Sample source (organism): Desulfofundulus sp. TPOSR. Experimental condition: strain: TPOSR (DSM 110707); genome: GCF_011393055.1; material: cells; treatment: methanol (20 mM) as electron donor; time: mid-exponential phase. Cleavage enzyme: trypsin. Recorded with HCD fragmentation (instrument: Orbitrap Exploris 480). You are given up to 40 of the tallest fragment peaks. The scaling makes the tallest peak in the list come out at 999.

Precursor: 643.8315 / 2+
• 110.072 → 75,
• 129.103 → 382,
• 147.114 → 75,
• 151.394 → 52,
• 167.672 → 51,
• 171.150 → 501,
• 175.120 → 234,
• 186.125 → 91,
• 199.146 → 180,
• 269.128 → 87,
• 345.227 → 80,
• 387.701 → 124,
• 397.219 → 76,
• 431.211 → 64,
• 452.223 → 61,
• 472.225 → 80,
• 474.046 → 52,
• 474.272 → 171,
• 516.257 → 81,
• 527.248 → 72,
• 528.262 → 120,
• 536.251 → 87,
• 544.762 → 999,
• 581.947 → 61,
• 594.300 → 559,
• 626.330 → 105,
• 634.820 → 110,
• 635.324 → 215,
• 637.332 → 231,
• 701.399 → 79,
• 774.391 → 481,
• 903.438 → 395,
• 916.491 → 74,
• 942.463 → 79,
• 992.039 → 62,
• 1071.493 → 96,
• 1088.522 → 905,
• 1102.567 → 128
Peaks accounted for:
| m/z | ion |
|---|---|
| 544.76 | y9^2 |
| 1088.52 | y9 |
| 594.30 | y10^2 |
| 171.15 | a2 |
| 774.39 | y6 |
| 903.44 | y7 |
| 175.12 | y1 |
| 637.33 | y5 |
| 635.32 | prec-NH3^2 |
| 199.15 | b2 |
| 474.27 | y4 |
| 387.70 | y6^2 |
| 1071.49 | y9-NH3 |
| 536.25 | y9-NH3^2 |
| 516.26 | y8^2 |
| 345.23 | y3 |
| 110.07 | immonium H |
| 452.22 | y7^2 |
Proposed peptide: VVGQEHYEVAR 99%
Mods: none
Calculated mass: 1285.6415 Da
Precursor error: +5.4 ppm
Intensity explained: 74%
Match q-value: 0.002
Measured neutral mass: 1285.648 Da
Residues whose order the peaks leave open: V9-A10